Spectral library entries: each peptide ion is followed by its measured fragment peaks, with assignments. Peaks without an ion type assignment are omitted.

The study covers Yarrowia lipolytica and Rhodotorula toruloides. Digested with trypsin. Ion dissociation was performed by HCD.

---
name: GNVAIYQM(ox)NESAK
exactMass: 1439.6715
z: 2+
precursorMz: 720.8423
mass: [147.112, 172.071, 271.139, 325.148, 342.176, 455.261, 823.364, 986.423, 1099.502, 1170.538]
abundance: [124, 234, 359, 161, 318, 225, 266, 999, 495, 514]
assignment: ["y1+", "b2+", "b3+", "b4-NH3+", "b4+", "b5+", "y7+", "y8+", "y9+", "y10+"]
Conf.: secure, 99%

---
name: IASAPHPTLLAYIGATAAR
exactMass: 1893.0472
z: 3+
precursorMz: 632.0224
mass: [110.071, 136.075, 157.133, 175.118, 185.127, 249.159, 277.154, 317.193, 330.194, 393.185, 418.239, 489.277, 501.296, 527.805, 536.810, 546.299, 609.338, 618.343, 659.383, 674.888, 776.433, 822.444, 855.469, 888.492, 890.987, 893.478, 1001.573, 1006.564, 1072.612, 1207.677, 1235.676, 1317.748]
abundance: [29, 345, 83, 49, 68, 62, 23, 26, 52, 23, 90, 133, 42, 36, 49, 999, 27, 90, 314, 27, 72, 145, 347, 130, 142, 100, 113, 37, 513, 23, 498, 101]
assignment: ["immonium H", "immonium Y", "a2+", "y1+", "b2+", "int. YI-CO", "int. YI", "y3+", "y7++", "int. SAPH", "y4+", "y5+", "b10++", "b11-H2O++", "b11++", "y6+", "b12-H2O++", "b12++", "y7+", "b13++", "y15++", "y8+", "y17++", "b9+", "y18++", "y9+", "b10+", "y10+", "b11+", "a12+", "b12+", "y13+"]
Conf.: secure, 99%

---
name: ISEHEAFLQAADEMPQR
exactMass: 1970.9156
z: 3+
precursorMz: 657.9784
mass: [115.086, 120.080, 143.080, 175.118, 200.102, 200.617, 226.117, 242.149, 245.075, 357.159, 383.203, 400.229, 407.690, 514.242, 531.270, 555.266, 563.776, 660.313, 667.305, 775.338, 786.380, 796.364, 814.372, 846.376, 899.461, 917.413, 927.455, 1028.450, 1045.470, 1055.508]
abundance: [53, 128, 63, 155, 114, 71, 173, 115, 121, 246, 97, 844, 56, 118, 458, 88, 154, 454, 239, 982, 123, 88, 999, 956, 64, 717, 519, 67, 123, 190]
assignment: ["int. AA-CO", "immonium F", "int. AA", "y1+", "int. QA", "y3++", "int. PQ", "int. LQ", "int. DE", "int. MPQ", "y3-NH3+", "y3+", "b7++", "y4-NH3+", "y4+", "b10-NH3++", "b10++", "y5+", "b6+", "y6+", "a7+", "b7-H2O+", "b7+", "y7+", "a8+", "y8+", "b8+", "y9-NH3+", "y9+", "b9+"]
Conf.: secure, 99%